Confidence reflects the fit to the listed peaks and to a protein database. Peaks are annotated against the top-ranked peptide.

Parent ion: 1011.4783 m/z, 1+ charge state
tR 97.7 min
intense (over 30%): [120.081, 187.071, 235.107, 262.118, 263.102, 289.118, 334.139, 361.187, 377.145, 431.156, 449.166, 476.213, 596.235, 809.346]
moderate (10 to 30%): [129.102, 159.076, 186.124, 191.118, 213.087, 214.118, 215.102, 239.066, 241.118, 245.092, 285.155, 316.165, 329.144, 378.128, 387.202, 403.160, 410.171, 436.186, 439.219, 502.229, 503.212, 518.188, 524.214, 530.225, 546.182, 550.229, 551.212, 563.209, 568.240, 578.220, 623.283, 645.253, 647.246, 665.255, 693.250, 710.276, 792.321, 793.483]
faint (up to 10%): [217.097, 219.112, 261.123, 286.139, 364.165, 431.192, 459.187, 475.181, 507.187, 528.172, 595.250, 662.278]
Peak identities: b2 (187.071), b3 (334.139), b4 (449.166), b5 (596.235), b6 (710.276), b7 (809.346), b4-H2O (431.156), b5-H2O (578.220), b6-NH3 (693.250), b7-NH3 (792.321), a2 (159.076), a5 (568.240), internal NVA (285.155), internal FNV (361.187), internal DFN (377.145), internal FDF (410.171), internal DFNV (476.213), internal FDFN (524.214), immonium F (120.081)
Leading candidate: DAFDFNVAL
How sure: firm
Elemental formula: C47H66N10O15
Calculated monoisotopic mass: 1010.4709 Da
Error: +0.1 ppm
Bond coverage: 6 of 8
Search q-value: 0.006
Residues the ladder does not order: D1-A2, A8-L9

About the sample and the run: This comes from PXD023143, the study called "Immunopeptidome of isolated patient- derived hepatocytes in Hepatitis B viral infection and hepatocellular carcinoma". Material from Homo sapiens was analysed. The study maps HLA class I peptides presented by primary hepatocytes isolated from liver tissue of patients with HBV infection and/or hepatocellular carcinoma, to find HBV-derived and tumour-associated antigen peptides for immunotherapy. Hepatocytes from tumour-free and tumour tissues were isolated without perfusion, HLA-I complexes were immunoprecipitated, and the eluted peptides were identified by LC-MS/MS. Sample conditions: extract: HLA-I bound peptides (immunoprecipitation). Digestion enzyme: none used. The instrument was Orbitrap Fusion Lumos, and the fragmentation method was HCD.